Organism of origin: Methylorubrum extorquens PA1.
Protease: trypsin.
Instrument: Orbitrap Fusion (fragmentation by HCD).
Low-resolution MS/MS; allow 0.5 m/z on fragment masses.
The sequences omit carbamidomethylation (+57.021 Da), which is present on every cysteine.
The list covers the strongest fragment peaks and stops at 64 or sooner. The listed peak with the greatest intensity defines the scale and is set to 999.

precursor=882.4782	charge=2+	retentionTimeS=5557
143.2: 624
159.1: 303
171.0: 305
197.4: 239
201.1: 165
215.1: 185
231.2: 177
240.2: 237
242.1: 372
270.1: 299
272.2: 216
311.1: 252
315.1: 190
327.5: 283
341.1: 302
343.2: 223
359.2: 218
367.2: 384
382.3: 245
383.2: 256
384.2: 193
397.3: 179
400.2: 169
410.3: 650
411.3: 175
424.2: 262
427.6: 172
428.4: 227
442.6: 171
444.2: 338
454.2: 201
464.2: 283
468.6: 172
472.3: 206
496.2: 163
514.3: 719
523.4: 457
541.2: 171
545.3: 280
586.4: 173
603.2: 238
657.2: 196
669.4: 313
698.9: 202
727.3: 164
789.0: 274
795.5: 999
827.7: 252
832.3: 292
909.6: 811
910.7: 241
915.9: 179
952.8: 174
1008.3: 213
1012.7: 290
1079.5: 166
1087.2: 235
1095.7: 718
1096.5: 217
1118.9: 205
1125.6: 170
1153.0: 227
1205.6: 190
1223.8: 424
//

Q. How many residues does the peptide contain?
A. Peptide length = 16 residues.

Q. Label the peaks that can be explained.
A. y7+ 795.5, y8+ 909.6, y4+ 514.3, y9+ 1095.7, b5-H2O+ 410.3, a2+ 143.2, b6-H2O+ 523.4, y10+ 1223.8, y3+ 367.2, a3+ 242.1, b7+ 669.4, b2+ 171.0, immonium W 159.1, b3+ 270.1, b4+ 327.5, y8+ isotope 910.7, b5+ 428.4, y9+ isotope 1096.5, b5-H2O+ isotope 411.3, b6+ 541.2, a5+ 400.2

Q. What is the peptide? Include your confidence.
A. GLVGTIQWNPALFGYK
Confidence in the match: 0.99

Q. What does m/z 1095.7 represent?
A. m/z 1095.7 is y9+: the last 9 residues (WNPALFGYK), charge 1+.